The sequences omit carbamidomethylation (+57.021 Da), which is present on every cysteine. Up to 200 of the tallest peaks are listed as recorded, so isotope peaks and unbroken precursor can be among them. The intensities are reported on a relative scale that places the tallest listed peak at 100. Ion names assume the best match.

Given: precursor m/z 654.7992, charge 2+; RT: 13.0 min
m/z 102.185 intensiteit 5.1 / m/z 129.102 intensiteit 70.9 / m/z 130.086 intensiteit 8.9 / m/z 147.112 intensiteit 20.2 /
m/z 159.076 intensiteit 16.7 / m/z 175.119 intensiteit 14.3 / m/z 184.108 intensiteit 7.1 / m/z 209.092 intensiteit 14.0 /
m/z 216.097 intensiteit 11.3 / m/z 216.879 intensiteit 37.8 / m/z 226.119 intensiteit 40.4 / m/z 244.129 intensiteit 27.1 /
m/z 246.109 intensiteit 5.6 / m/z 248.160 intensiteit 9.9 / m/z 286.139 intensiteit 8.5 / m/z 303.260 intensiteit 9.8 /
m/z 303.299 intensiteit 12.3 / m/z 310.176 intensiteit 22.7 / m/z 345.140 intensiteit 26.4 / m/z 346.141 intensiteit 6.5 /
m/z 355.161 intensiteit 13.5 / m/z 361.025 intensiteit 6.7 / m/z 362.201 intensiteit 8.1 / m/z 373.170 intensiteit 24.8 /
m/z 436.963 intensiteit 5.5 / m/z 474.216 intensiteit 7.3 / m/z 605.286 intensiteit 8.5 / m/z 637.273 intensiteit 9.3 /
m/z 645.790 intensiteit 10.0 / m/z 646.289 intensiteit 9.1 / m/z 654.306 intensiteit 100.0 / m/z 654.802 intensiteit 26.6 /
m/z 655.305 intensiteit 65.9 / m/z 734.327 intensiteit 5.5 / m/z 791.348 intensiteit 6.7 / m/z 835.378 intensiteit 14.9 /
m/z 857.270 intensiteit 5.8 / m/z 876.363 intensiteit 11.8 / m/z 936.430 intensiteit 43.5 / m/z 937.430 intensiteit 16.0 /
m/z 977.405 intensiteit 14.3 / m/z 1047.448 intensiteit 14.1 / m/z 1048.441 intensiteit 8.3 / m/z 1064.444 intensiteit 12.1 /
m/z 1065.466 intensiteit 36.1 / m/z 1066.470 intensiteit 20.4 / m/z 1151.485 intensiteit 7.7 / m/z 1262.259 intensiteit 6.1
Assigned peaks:
147.112 y1
248.160 y2
362.201 y3
605.286 y5
734.327 y6
835.378 y7
936.430 y8
1065.466 y9
244.129 b2
373.170 b3
474.216 b4
129.102 y1-H2O
130.086 y1-NH3
1047.448 y9-H2O
226.119 b2-H2O
355.161 b3-H2O
645.790 precursor-H2O++
216.097 internal-NT
345.140 internal-TEN
346.141 internal-TEN isotope
646.289 precursor-H2O++ isotope
937.430 y8 isotope
1066.470 y9 isotope
Proposed sequence: DKETTENENTK (firm)
Modified residues: none
Monoisotopic mass: 1307.5841 Da
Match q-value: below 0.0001
From protein: Secretogranin-1 (CHGB, P05060)
Residues: 70-80
Stretches of unproven order: D1-K2, N7-E8
Likely also present: TGSSTNNNEEEK (2+, m/z 655.28): b2 159.076, b3 246.109, y7 876.363, y9 1064.444, y10 1151.485

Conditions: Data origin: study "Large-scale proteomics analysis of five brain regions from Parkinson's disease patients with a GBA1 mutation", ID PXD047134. The origin of the sample is Homo sapiens. The digest was prepared with trypsin. Instrument = Q Exactive HF; fragmentation = HCD.